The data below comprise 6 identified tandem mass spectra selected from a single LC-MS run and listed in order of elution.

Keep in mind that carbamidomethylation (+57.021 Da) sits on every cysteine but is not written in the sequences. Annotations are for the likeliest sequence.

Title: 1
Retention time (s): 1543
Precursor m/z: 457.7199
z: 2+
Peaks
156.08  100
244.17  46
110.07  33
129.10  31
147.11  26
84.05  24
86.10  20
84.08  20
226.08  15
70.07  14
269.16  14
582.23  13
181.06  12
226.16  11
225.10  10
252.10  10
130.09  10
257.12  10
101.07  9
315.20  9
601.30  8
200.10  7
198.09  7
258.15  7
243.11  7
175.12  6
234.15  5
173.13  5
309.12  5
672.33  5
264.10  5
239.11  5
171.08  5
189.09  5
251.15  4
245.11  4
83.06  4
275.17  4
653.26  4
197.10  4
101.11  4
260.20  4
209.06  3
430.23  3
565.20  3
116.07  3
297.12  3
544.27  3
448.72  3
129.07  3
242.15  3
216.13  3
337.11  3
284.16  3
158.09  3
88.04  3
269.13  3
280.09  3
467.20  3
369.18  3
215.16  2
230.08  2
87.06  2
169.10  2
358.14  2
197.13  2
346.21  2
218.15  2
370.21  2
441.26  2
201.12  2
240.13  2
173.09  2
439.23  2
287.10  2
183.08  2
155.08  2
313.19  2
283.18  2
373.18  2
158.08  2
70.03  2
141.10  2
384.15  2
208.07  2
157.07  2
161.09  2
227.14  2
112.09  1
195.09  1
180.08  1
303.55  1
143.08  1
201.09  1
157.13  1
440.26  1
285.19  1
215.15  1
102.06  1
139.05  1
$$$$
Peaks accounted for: 147.11 -> y1+, 244.17 -> y2+, 315.20 -> y3+, 430.23 -> y4+, 544.27 -> y5+, 601.30 -> y6+, 672.33 -> y7+, 243.11 -> b2+, 129.10 -> y1-H2O+, 130.09 -> y1-NH3+, 226.16 -> y2-H2O+, 227.14 -> y2-NH3+, 225.10 -> b2-H2O+, 226.08 -> b2-NH3+, 297.12 -> b3-NH3+, 467.20 -> b5-H2O+, 582.23 -> b6-H2O+, 653.26 -> b7-H2O+, 101.07 -> a1+, 448.72 -> prec-H2O++, 287.10 -> int. GND, 358.14 -> int. AGND, 70.07 -> imm P, 84.05 -> imm Q-NH3, 84.08 -> imm K-NH3, 87.06 -> imm N, 88.04 -> imm D, 101.11 -> imm K
Plausible peptides:
1. QNAGNDAPK (firm)
Modifications: none | Calculated monoisotopic mass: 913.4254 Da

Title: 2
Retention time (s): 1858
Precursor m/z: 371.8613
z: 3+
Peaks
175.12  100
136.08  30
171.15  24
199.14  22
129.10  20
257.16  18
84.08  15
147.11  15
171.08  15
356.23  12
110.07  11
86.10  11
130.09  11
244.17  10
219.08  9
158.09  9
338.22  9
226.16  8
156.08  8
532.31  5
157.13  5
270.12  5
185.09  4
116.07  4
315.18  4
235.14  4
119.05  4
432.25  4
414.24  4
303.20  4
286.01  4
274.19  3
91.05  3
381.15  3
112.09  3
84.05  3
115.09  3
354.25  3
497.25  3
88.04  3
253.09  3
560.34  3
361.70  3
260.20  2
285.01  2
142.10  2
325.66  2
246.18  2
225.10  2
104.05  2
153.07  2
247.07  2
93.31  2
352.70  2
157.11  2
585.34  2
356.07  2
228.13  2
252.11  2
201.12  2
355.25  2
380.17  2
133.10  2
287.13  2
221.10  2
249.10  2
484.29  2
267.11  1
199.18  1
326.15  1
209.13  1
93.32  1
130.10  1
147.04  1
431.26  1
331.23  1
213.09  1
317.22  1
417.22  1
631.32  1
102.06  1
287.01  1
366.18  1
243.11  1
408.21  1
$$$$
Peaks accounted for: 147.11 -> y1+, 260.20 -> y2+, 484.29 -> y4+, 585.34 -> y5+, 361.70 -> y6++, 129.10 -> y1-H2O+, 130.09 -> y1-NH3+, 352.70 -> y6-H2O++, 417.22 -> y7-H2O++, 235.14 -> a2+, 84.05 -> imm E-H2O, 84.08 -> imm K-NH3, 86.10 -> imm L/I, 102.06 -> imm E, 110.07 -> imm H, 136.08 -> imm Y
Plausible peptides:
1. YVEHTSHLK (firm)
Modifications: none | Calculated monoisotopic mass: 1112.5615 Da

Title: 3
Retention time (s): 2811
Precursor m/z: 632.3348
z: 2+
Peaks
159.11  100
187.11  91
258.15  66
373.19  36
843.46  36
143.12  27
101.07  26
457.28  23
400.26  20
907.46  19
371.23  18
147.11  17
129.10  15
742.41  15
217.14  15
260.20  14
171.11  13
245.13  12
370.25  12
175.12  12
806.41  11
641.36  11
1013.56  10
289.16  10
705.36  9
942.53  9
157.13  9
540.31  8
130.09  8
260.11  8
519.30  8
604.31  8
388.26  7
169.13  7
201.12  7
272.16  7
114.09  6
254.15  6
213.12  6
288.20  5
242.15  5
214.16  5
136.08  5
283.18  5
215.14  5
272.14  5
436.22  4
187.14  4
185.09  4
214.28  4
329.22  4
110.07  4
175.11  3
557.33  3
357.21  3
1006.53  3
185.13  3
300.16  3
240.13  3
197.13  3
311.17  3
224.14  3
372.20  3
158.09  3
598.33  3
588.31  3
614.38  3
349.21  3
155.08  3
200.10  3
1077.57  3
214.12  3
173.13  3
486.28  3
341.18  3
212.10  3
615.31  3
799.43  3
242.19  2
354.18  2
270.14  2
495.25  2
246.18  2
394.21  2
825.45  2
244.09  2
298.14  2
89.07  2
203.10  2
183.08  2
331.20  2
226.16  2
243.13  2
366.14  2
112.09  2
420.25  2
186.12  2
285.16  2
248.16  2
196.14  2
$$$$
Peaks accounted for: 147.11 -> y1+, 246.18 -> y2+, 400.26 -> y4+, 457.28 -> y5+, 604.31 -> y6+, 705.36 -> y7+, 806.41 -> y8+, 907.46 -> y9+, 1006.53 -> y10+, 1077.57 -> y11+, 187.11 -> b2+, 258.15 -> b3+, 357.21 -> b4+, 129.10 -> y1-H2O+, 130.09 -> y1-NH3+, 540.31 -> y6-CH4SO+, 641.36 -> y7-CH4SO+, 742.41 -> y8-CH4SO+, 843.46 -> y9-CH4SO+, 942.53 -> y10-CH4SO+, 495.25 -> y10-NH3++, 1013.56 -> y11-CH4SO+, 240.13 -> b3-H2O+, 159.11 -> a2+, 329.22 -> a4+, 143.12 -> int. VA-CO, 155.08 -> int. GP, 171.11 -> int. VA, 173.13 -> int. VT-CO, 175.11 -> int. TT-CO, 185.09 -> int. TT-H2O, 201.12 -> int. VT, 203.10 -> int. TT, 212.10 -> int. GPG, 254.15 -> int. PGV, 272.16 -> int. AVT, 311.17 -> int. GPGV, 371.23 -> int. VAVT
Plausible peptides:
1. SVAVTTTM[+15.9949]GPGVK (firm)
Modifications: oxidation on M8 | Calculated monoisotopic mass: 1262.6540 Da | Source protein: Large ribosomal subunit protein uL1 (rplA, P66091)

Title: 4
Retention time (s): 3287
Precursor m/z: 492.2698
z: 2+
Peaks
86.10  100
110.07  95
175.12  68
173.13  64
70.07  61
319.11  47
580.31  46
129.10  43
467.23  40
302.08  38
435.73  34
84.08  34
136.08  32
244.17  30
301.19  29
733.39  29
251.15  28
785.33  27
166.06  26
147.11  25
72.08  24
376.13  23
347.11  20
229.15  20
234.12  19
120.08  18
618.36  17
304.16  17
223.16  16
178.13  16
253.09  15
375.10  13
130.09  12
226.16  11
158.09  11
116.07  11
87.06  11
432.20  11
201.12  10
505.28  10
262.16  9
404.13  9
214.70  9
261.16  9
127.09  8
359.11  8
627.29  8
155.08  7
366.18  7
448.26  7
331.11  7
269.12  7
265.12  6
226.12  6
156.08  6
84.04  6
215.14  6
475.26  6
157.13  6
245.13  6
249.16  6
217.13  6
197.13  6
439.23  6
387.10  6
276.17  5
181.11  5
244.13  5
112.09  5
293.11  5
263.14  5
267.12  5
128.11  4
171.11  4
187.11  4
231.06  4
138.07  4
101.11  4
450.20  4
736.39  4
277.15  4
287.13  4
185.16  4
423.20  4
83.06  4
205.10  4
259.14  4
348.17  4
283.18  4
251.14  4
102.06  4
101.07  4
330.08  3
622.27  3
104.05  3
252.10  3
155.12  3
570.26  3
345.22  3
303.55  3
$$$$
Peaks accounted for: 147.11 -> y1+, 244.17 -> y2+, 301.19 -> y3+, 448.26 -> y4+, 505.28 -> y5+, 618.36 -> y6+, 733.39 -> y7+, 435.73 -> y8++, 251.15 -> b2+, 366.18 -> b3+, 129.10 -> y1-H2O+, 130.09 -> y1-NH3+, 226.16 -> y2-H2O+, 283.18 -> y3-H2O+, 348.17 -> b3-H2O+, 223.16 -> a2+, 423.20 -> int. HDLG, 70.07 -> imm P, 84.08 -> imm K-NH3, 86.10 -> imm L/I, 101.11 -> imm K, 110.07 -> imm H, 120.08 -> imm F
Plausible peptides:
1. LHDLGFGPK (firm)
Modifications: none | Calculated monoisotopic mass: 982.5236 Da

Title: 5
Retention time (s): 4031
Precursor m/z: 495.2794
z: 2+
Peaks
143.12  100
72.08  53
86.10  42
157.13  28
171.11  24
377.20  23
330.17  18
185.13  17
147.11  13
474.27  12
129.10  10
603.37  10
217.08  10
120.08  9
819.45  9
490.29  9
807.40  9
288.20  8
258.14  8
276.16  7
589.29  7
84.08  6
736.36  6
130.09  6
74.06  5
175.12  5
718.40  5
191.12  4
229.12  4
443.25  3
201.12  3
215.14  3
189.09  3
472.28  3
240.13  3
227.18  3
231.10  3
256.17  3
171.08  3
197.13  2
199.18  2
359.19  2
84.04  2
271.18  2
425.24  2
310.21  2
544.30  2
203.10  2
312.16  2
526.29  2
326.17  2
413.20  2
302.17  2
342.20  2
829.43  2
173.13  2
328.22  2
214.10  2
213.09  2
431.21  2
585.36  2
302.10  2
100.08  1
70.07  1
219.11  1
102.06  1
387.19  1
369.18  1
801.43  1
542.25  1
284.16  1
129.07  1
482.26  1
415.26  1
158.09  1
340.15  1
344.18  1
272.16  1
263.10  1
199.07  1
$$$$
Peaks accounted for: 147.11 -> y1+, 276.16 -> y2+, 377.20 -> y3+, 490.29 -> y4+, 603.37 -> y5+, 718.40 -> y6+, 819.45 -> y7+, 171.11 -> b2+, 272.16 -> b3+, 387.19 -> b4+, 129.10 -> y1-H2O+, 130.09 -> y1-NH3+, 258.14 -> y2-H2O+, 359.19 -> y3-H2O+, 472.28 -> y4-H2O+, 585.36 -> y5-H2O+, 801.43 -> y7-H2O+, 369.18 -> b4-H2O+, 482.26 -> b5-H2O+, 143.12 -> a2+, 173.13 -> int. VT-CO, 189.09 -> int. TD-CO, 197.13 -> int. LT-H2O, 199.07 -> int. TD-H2O, 199.18 -> int. LL-CO, 201.12 -> int. VT, 203.10 -> int. TE-CO, 213.09 -> int. TE-H2O, 215.14 -> int. LT, 217.08 -> int. TD, 227.18 -> int. LL, 229.12 -> int. DL, 231.10 -> int. TE, 310.21 -> int. LLT-H2O, 312.16 -> int. TDL-H2O, 326.17 -> int. LTE-H2O, 328.22 -> int. LLT, 330.17 -> int. TDL, 342.20 -> int. DLL, 344.18 -> int. LTE, 443.25 -> int. TDLL, 72.08 -> imm V, 74.06 -> imm T, 84.04 -> imm E-H2O, 84.08 -> imm K-NH3, 86.10 -> imm L/I, 102.06 -> imm E
Plausible peptides:
1. AVTDLLTEK (firm)
Modifications: none | Calculated monoisotopic mass: 988.5441 Da
Another precursor seems to contribute: ALAFDGEIR [z=2] - 175.12 -> y1+, 185.13 -> b2+, 256.17 -> b3+, 288.20 -> y2+, 474.27 -> y4+, 589.29 -> y5+, 736.36 -> y6+, 807.40 -> y7+

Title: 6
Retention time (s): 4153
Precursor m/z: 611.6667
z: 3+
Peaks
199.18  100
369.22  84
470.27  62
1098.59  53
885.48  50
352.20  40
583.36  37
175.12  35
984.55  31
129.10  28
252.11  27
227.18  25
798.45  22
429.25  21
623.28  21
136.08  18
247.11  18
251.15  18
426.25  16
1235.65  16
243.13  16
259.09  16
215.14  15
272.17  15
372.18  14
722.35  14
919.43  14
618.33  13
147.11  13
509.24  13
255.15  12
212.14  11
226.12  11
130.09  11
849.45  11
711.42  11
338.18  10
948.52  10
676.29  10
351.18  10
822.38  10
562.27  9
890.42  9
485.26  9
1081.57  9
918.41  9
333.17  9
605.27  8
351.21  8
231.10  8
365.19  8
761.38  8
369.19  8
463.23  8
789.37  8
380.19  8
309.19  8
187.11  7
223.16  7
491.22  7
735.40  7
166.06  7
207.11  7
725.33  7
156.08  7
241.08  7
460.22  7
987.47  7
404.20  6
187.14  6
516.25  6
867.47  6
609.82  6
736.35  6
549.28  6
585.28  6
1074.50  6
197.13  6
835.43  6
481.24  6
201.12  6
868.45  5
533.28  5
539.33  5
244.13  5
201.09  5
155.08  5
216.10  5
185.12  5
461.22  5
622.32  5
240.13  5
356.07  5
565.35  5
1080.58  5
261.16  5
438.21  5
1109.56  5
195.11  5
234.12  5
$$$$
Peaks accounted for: 175.12 -> y1+, 272.17 -> y2+, 369.22 -> y3+, 185.12 -> y3++, 470.27 -> y4+, 583.36 -> y5+, 711.42 -> y6+, 798.45 -> y7+, 885.48 -> y8+, 984.55 -> y9+, 1098.59 -> y10+, 1235.65 -> y11+, 618.33 -> y11++, 227.18 -> b2+, 485.26 -> b4+, 735.40 -> b6+, 849.45 -> b7+, 948.52 -> b8+, 255.15 -> y2-NH3+, 351.21 -> y3-H2O+, 352.20 -> y3-NH3+, 565.35 -> y5-H2O+, 867.47 -> y8-H2O+, 868.45 -> y8-NH3+, 1080.58 -> y10-H2O+, 1081.57 -> y10-NH3+, 609.82 -> y11-NH3++, 199.18 -> a2+, 187.11 -> int. VS, 187.14 -> int. LT-CO, 195.11 -> int. PP, 197.13 -> int. LT-H2O, 215.14 -> int. LT, 216.10 -> int. SQ, 223.16 -> int. IH-CO, 231.10 -> int. EE-CO, 241.08 -> int. EE-H2O, 243.13 -> int. IE, 251.15 -> int. IH, 252.11 -> int. HN, 259.09 -> int. EE, 351.18 -> int. HNV, 365.19 -> int. IHN, 372.18 -> int. IEE, 380.19 -> int. EIH, 438.21 -> int. HNVS, 509.24 -> int. EEIH
Plausible peptides:
1. IIEEIHNVSSQLTPPR (firm)
Modifications: none | Calculated monoisotopic mass: 1831.9792 Da

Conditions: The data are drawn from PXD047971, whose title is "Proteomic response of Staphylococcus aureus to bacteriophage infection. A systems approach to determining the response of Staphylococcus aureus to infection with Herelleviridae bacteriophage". Sampled organism(s): Staphylococcus aureus. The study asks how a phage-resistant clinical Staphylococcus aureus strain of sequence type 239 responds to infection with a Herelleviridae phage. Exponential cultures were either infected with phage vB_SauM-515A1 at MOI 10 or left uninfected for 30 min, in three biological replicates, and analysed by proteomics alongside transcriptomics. Conditions of this sample: strain: SA191REV (sequence type 239); material: cells; medium: LB. The proteins were cleaved with trypsin. Mass spectrometer used: Q Exactive HF.